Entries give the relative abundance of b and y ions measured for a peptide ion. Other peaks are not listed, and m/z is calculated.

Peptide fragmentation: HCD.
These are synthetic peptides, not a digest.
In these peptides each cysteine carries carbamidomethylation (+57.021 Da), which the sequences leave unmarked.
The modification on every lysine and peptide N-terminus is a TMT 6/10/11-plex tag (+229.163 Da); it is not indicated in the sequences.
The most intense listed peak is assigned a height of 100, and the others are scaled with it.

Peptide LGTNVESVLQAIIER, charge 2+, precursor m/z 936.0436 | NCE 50
175.119 ... 79 (y1)
304.162 ... 10 (y2)
343.254 ... 41 (b1)
400.276 ... 31 (b2)
417.246 ... 7 (y3)
501.323 ... 25 (b3)
530.330 ... 6 (y4)
601.367 ... 4 (y5)
615.366 ... 100 (b4)
714.435 ... 37 (b5)
729.425 ... 2 (y6)
842.509 ... 5 (y7)
843.477 ... 40 (b6)
930.509 ... 35 (b7)
941.578 ... 2 (y8)
1028.610 ... 5 (y9)
1029.578 ... 7 (b8)
1142.662 ... 3 (b9)

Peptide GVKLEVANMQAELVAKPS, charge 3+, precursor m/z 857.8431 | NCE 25
203.103 ... 15 (y2)
493.326 ... 15 (b5^2)
542.860 ... 15 (b6^2)
560.361 ... 38 (y3)
578.379 ... 15 (b7^2)
631.398 ... 77 (y4)
635.400 ... 38 (b8^2)
700.920 ... 46 (b9^2)
730.466 ... 54 (y5)
764.950 ... 100 (b10^2)
800.468 ... 77 (b11^2)
843.550 ... 31 (y6)
864.990 ... 100 (b12^2)
921.532 ... 100 (b13^2)
971.066 ... 77 (b14^2)
972.593 ... 23 (y7)
1006.584 ... 31 (b15^2)
1043.630 ... 23 (y8)
1171.688 ... 8 (y9)
1185.213 ... 15 (b16^2)

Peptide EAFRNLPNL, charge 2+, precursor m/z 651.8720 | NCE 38
132.102 ... 4 (y1)
246.145 ... 25 (y2)
343.198 ... 100 (y3)
359.213 ... 45 (b1)
367.213 ... 52 (b4^2)
424.235 ... 70 (b5^2)
430.250 ... 34 (b2)
456.282 ... 7 (y4)
480.777 ... 36 (b6^2)
529.303 ... 32 (b7^2)
577.318 ... 34 (b3)
586.325 ... 62 (b8^2)
726.426 ... 5 (y6)
733.419 ... 7 (b4)
847.462 ... 15 (b5)
873.494 ... 11 (y7)
944.531 ... 64 (y8)
960.546 ... 12 (b6)

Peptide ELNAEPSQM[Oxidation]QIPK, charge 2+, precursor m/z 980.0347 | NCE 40
359.213 ... 37 (b1)
376.276 ... 15 (y1)
472.297 ... 17 (b2)
473.328 ... 100 (y2)
586.340 ... 39 (b3)
587.329 ... 5 (y8^2)
657.377 ... 30 (b4)
714.471 ... 2 (y4)
786.419 ... 61 (b5)
883.472 ... 3 (b6)
970.504 ... 6 (b7)
1098.563 ... 7 (b8)

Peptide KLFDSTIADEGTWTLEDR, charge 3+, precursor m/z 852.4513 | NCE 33
175.119 ... 34 (y1)
290.146 ... 16 (y2)
294.218 ... 6 (b1^2)
350.760 ... 9 (b2^2)
419.188 ... 5 (y3)
424.294 ... 9 (b3^2)
481.807 ... 100 (b4^2)
525.323 ... 21 (b5^2)
532.273 ... 7 (y4)
575.847 ... 70 (b6^2)
587.428 ... 4 (b1)
632.389 ... 39 (b7^2)
667.908 ... 25 (b8^2)
700.512 ... 2 (b2)
725.421 ... 49 (b9^2)
789.943 ... 17 (b10^2)
818.453 ... 9 (b11^2)
819.400 ... 12 (y6)
868.977 ... 10 (b12^2)
920.447 ... 5 (y7)
962.608 ... 5 (b4)
977.469 ... 19 (y8)
1012.541 ... 2 (b14^2)
1049.640 ... 2 (b5)
1106.511 ... 17 (y9)
1133.604 ... 1 (b16^2)
1150.687 ... 5 (b6)
1191.117 ... 3 (b17^2)
1221.538 ... 16 (y10)
1263.771 ... 2 (b7)
1292.575 ... 21 (y11)
1334.808 ... 1 (b8)
1405.659 ... 4 (y12)
1449.835 ... 1 (b9)
1506.707 ... 1 (y13)
1593.739 ... 6 (y14)

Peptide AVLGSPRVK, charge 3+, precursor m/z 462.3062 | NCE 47
301.207 ... 86 (b1)
364.753 ... 4 (y4^2)
376.276 ... 80 (y1)
400.276 ... 100 (b2)
436.779 ... 6 (y6^2)
455.787 ... 5 (b7^2)
475.344 ... 50 (y2)
493.321 ... 7 (y7^2)
513.360 ... 34 (b3)
542.856 ... 5 (y8^2)
570.381 ... 52 (b4)
657.413 ... 19 (b5)
728.498 ... 3 (y4)
872.552 ... 8 (y6)
985.636 ... 6 (y7)

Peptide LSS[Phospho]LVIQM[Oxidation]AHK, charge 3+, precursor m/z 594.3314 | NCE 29
257.171 ... 72 (y2^2)
292.690 ... 28 (y3^2)
343.254 ... 18 (b1)
366.207 ... 39 (y4^2)
376.276 ... 83 (y1)
430.237 ... 40 (y5^2)
486.779 ... 81 (y6^2)
513.335 ... 100 (y2)
536.313 ... 12 (y7^2)
584.372 ... 69 (y3)
592.855 ... 20 (y8^2)
597.285 ... 6 (b3)
703.359 ... 7 (b10^2)
710.369 ... 7 (b4)
731.407 ... 25 (y4)
809.437 ... 70 (b5)
859.466 ... 10 (y5)
922.521 ... 34 (b6)
1050.580 ... 10 (b7)
1268.652 ... 3 (b9)